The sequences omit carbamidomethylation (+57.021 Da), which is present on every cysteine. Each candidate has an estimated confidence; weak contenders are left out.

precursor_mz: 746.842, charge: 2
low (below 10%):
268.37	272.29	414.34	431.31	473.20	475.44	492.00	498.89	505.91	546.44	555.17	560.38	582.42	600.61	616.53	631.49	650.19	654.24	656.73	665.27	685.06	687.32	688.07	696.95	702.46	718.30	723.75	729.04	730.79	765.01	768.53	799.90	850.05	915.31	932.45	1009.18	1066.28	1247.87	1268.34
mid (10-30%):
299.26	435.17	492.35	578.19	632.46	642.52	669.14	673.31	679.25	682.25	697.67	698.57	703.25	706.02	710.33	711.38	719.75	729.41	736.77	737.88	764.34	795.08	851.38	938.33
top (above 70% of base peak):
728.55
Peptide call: ANLQQSSGEM[Oxidation]GQAR [very high]
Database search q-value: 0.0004 | From protein: Uncharacterized protein (AB1Y20_017159, A0AB34IBP9) | Taxon: Prymnesium parvum | Measured neutral mass: 1491.669 Da
Peak assignments: {"b3": 299.26, "y4-NH3": 414.34, "y4": 431.31, "b5": 555.17, "y5-H2O": 560.38, "y5": 578.19, "b6": 642.52, "y12++": 654.24, "b7-H2O or y13++": 711.38, "precursor-H2O++": 737.88, "y7": 764.34, "y8": 851.38, "b9": 915.31, "y9": 938.33, "y10": 1066.28}

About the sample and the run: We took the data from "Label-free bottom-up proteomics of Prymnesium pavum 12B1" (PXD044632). Sample from Prymnesium parvum. Sample conditions: strain: 12B1; material: lyophilized cell pellet; extract: tryptic peptides (urea/SDS lysate). The digestion used trypsin. Instrument: Orbitrap Fusion, CID. Fragment masses are of low resolution, good to about 0.5 m/z.